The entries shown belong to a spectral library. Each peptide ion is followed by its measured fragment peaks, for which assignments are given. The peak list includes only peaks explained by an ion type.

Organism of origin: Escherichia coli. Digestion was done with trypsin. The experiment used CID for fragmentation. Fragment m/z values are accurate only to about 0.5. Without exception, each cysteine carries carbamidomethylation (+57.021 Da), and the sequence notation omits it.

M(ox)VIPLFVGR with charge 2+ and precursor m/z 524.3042
219.08	63	a2+
232.18	47	y2+
247.08	121	b2+
296.15	28	y5++
331.16	21	y3+
332.20	34	a3+
344.89	30	y6++
360.19	679	b3+
361.18	99	b3+ M+1
401.40	31	y7++
478.23	32	y4+
515.08	95	parent-H2O++
688.42	999	y6+
689.38	345	y6+ M+1
801.50	210	y7+
802.49	85	y7+ M+1
816.43	64	b7+
817.39	31	b7+ M+1
Match confidence: 99%

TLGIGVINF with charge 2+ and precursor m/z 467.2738
166.12	70	y1+
187.21	22	a2+
215.15	20	b2+
263.09	25	y2-NH3+
280.10	166	y2+
357.18	24	a4+
376.16	28	y3-NH3+
385.17	101	b4+
386.29	21	b4+ M+1
393.22	999	y3+
394.20	161	y3+ M+1
458.08	120	parent-H2O++
523.24	104	b6-H2O+
524.20	35	b6-H2O+ M+1
541.29	917	b6+
542.25	244	b6+ M+1
549.26	93	y5+
550.25	36	y5+ M+1
636.46	25	b7-H2O+
654.37	202	b7+
655.40	67	b7+ M+1
662.35	24	y6+
719.44	35	y7+
768.42	187	b8+
769.44	97	b8+ M+1
Match confidence: 99%